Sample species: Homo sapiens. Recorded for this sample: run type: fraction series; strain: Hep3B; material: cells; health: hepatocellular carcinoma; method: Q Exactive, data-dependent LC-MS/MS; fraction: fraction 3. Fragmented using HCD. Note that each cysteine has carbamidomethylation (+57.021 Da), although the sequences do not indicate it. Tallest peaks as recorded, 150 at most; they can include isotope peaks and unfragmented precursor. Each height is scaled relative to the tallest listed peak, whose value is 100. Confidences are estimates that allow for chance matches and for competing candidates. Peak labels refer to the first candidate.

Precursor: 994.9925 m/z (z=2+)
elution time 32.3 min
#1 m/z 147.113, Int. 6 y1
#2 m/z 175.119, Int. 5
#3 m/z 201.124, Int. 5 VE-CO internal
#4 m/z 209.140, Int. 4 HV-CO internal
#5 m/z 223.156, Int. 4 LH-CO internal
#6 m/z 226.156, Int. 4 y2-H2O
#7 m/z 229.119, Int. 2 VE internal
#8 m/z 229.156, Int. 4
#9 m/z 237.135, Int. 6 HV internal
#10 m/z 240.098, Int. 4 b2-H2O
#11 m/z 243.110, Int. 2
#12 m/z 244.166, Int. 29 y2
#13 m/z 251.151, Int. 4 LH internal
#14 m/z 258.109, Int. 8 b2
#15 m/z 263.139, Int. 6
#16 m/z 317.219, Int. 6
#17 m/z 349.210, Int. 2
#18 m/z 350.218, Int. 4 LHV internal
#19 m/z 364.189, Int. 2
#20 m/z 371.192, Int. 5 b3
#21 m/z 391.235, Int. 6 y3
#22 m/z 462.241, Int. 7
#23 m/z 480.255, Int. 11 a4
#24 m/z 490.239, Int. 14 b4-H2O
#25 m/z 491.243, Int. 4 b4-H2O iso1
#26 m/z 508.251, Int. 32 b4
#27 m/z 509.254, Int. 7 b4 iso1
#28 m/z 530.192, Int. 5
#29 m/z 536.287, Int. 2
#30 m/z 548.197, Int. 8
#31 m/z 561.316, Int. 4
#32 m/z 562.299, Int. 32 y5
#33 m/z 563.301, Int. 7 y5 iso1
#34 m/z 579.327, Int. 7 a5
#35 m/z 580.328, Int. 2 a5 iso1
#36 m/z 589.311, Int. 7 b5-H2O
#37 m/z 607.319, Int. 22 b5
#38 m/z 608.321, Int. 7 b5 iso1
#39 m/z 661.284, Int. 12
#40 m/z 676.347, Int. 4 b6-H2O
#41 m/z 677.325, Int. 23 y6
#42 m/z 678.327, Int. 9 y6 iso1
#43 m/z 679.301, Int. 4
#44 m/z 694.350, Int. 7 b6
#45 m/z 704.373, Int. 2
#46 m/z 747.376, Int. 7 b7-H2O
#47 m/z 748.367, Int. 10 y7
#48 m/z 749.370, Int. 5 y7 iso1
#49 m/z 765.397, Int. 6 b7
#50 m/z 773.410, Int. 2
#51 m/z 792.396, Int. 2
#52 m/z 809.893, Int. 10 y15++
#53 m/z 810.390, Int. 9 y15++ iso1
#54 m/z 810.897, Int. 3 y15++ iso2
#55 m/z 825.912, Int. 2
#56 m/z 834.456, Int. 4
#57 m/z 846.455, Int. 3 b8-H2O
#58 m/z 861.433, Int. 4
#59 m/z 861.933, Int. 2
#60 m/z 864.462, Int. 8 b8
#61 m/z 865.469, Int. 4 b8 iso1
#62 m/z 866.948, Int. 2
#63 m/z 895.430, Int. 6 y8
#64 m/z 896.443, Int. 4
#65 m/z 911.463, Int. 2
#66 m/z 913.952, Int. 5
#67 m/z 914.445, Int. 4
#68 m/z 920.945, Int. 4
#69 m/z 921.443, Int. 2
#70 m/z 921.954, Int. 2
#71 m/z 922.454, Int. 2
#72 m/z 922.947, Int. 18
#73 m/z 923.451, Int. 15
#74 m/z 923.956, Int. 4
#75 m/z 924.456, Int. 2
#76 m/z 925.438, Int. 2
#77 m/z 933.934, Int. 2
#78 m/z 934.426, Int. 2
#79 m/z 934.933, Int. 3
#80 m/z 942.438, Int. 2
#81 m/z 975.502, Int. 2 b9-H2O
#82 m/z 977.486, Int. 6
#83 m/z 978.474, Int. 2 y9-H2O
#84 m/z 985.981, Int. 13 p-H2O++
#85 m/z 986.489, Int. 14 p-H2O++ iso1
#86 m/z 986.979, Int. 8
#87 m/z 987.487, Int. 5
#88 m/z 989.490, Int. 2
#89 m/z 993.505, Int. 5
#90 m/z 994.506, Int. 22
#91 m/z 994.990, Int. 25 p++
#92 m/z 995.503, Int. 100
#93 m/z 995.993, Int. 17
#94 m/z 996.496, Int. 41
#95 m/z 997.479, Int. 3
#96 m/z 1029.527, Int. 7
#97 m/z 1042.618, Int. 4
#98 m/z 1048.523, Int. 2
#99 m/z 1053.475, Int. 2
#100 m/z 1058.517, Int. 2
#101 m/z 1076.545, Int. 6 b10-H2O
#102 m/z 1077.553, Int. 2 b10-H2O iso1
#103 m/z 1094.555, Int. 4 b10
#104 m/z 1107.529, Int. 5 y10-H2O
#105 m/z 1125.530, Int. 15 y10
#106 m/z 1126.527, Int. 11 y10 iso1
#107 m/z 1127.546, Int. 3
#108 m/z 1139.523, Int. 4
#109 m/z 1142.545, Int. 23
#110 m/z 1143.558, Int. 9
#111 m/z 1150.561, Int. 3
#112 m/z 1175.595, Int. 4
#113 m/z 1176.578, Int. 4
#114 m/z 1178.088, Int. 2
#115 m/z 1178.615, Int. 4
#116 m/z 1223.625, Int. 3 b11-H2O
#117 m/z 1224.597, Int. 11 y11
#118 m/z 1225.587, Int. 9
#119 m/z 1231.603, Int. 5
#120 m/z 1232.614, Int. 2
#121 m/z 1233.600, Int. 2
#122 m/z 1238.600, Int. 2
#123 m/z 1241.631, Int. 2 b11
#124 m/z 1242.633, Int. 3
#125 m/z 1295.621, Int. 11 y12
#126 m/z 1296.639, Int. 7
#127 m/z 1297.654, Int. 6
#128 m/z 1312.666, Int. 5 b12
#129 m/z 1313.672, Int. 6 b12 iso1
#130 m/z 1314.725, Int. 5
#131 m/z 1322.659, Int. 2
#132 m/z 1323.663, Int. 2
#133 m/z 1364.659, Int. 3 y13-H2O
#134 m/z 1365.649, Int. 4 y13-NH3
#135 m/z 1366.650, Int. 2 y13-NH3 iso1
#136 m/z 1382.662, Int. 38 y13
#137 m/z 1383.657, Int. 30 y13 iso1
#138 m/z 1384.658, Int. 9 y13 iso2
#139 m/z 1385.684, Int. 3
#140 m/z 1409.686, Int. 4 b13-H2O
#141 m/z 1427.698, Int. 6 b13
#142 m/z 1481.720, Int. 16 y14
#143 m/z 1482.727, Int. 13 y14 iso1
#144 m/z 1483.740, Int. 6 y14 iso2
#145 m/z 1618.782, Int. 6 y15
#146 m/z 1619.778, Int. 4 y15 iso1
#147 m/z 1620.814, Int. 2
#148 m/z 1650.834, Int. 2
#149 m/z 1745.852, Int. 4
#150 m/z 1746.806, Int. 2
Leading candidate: EQLHVSAVETFAN[Deamidated]GNFPK
Conf.: very strong
PTMs: deamidation on N13
Monoisotopic mass: 1987.9640 Da
Bonds covered: 14 of 17
Protein: Tetratricopeptide repeat protein 38 (TTC38, Q5R3I4)
Location: 109-126
Observed mass: 1987.970 Da